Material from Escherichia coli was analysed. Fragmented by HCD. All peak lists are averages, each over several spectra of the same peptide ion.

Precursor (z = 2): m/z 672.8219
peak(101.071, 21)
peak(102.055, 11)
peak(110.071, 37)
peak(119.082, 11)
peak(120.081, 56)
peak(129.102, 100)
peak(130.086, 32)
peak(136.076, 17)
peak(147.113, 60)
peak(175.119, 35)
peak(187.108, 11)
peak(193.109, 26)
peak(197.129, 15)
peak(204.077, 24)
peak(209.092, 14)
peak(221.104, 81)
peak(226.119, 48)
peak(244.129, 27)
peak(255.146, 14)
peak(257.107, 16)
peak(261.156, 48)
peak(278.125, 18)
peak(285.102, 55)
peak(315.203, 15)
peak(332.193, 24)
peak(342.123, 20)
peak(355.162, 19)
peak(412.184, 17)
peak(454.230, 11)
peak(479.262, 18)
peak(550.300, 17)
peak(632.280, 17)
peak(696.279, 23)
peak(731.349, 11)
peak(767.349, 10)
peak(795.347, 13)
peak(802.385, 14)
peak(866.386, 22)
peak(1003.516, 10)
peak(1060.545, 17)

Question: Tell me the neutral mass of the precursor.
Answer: Taking the proton mass 1.00728 off the m/z and then multiplying by 2 gives 1343.629 Da.

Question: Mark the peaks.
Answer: Q immonium = 101.071, E immonium = 102.055, H immonium = 110.071, F immonium = 120.081, y1-H2O = 129.102, y1-NH3 = 130.086, y1 = 147.113, b2-CH4SO = 221.104, internal-PQ = 226.119, y2-NH3 = 244.129, a2 = 257.107, y2 = 261.156, b3-CH4SO = 278.125, b2 = 285.102, y3 = 332.193, b3 = 342.123, internal-PQE = 355.162, internal-GPQE = 412.184, internal-PQEV = 454.230, y4 = 479.262, y5 = 550.300, b6-CH4SO = 632.280, b6 = 696.279, b7-CH4SO = 731.349, a7 = 767.349, b7 = 795.347, b8-CH4SO = 802.385, b8 = 866.386, y9 = 1003.516, y10 = 1060.545

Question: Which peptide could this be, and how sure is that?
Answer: M(+15.99)HGPQEVAFANK 99%